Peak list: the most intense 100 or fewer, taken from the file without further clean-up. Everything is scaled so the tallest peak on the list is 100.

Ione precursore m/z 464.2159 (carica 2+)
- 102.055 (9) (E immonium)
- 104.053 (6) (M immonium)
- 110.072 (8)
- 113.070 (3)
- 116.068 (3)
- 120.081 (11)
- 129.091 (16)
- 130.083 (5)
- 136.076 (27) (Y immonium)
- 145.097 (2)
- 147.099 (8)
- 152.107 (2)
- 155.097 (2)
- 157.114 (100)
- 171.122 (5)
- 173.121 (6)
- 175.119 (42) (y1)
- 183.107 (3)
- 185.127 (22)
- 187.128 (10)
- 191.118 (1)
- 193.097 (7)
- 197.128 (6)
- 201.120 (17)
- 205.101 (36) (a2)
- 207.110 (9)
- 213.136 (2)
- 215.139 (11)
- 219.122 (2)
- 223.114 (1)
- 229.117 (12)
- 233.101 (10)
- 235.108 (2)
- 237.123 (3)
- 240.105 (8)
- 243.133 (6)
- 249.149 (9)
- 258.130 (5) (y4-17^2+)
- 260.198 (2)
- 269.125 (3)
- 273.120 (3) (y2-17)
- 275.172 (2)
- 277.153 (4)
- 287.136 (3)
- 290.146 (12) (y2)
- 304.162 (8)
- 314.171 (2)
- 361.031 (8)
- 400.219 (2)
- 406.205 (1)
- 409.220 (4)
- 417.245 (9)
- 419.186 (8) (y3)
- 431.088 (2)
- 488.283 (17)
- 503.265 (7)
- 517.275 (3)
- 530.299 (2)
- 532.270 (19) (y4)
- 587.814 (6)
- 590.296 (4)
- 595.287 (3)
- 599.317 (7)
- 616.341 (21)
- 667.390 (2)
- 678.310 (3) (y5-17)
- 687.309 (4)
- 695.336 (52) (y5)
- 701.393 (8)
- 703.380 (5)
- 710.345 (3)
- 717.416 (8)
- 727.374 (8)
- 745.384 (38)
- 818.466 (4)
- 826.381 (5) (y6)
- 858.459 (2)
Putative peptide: TMYLEDR (confidence 0.99)
PTMs: none | Calculated monoisotopic mass: 926.4168 Da | Precursor error: +0.5 ppm | Explained intensity: 31% | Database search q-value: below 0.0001 | Observed mass: 926.417 Da

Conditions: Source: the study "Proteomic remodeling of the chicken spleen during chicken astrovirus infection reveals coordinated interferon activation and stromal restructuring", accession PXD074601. This sample is of Gallus gallus origin. The protease here was trypsin. Tandem mass spectra were obtained on Q Exactive.